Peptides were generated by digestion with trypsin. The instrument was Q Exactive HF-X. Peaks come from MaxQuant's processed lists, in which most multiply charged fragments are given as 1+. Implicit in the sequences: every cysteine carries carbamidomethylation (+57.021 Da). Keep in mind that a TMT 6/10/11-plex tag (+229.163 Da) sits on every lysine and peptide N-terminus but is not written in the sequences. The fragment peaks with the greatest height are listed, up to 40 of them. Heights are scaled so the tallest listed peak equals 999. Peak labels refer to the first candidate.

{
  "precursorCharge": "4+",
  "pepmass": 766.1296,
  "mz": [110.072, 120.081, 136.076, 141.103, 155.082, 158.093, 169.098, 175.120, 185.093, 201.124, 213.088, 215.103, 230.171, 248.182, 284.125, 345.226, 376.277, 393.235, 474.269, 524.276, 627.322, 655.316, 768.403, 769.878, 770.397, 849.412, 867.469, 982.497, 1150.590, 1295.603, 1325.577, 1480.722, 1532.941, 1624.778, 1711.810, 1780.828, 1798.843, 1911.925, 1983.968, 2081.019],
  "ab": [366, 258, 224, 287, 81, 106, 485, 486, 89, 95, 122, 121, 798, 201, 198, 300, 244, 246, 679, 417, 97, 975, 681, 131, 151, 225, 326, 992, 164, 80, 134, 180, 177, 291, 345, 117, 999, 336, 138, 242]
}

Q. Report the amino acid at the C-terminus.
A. That is arginine (R).

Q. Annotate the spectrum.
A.
- y1+, 175.120
- y3+, 345.226
- y4+, 474.269
- y7+, 849.412
- y13+, 1480.722
- y15+, 1624.778
- y16+, 1711.810
- y17+, 1798.843
- y18+, 1911.925
- b1+, 393.235
- b2+, 524.276
- b3+, 655.316
- b4+, 768.403
- b5+, 867.469
- b6+, 982.497
- b8+, 1150.590
- y1-NH3+, 158.093
- y11-NH3+, 1295.603
- y17-H2O+, 1780.828
- a3+, 627.322
- internal-PA-CO, 141.103
- internal-GP, 155.082
- internal-PA, 169.098
- internal-DP-CO, 185.093
- internal-IS, 201.124
- internal-DP, 213.088
- internal-VD, 215.103
- internal-DPA, 284.125
- immonium Y, 136.076
- whole tag, 230.171

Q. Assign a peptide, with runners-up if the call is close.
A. YMMIVDPAISSSGPAGSYRPYDEGLR - 99%

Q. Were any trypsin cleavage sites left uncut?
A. No missed sites.

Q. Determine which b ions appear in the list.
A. b1, b2, b3, b4, b5, b6 and b8.